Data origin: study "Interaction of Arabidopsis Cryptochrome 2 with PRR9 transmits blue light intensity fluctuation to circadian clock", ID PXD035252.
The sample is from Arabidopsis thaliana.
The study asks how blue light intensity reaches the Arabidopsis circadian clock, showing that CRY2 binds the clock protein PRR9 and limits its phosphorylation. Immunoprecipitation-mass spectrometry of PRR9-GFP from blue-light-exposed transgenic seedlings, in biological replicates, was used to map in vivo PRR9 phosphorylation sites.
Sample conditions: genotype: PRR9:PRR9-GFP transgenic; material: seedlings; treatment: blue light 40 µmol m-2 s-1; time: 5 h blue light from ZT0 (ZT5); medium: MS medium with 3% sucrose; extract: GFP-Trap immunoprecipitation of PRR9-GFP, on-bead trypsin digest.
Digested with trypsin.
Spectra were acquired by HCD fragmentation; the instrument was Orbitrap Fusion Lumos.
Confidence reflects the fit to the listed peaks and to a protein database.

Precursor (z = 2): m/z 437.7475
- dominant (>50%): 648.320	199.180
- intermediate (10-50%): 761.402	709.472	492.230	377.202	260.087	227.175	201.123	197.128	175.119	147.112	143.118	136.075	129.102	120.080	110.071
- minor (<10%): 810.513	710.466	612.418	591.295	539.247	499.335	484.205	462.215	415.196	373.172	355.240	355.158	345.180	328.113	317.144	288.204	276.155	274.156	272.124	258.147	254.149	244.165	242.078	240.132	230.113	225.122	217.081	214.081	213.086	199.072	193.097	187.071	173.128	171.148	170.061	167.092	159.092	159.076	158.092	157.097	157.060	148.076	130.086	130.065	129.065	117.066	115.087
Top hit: LLGVDTEK, almost certain
Mods: none | Mass error: -0.3 ppm | Intensity explained: 47% | Backbone bonds with an ion: 7 of 7 | Source protein: KIN17-like protein (KIN17, Q9ZVU5) | Position in protein: 375-382 | Taxon: Arabidopsis thaliana | Order not fixed by the main ion series: none
Fragment annotation: 129.102 y1-H2O; 130.086 y1-NH3; 147.112 y1; 199.180 a2; 227.175 b2; 258.147 y2-H2O; 272.124 internal GVD; 276.155 y2; 373.172 internal GVDT; 377.202 y3; 492.230 y4; 591.295 y5; 648.320 y6; 761.402 y7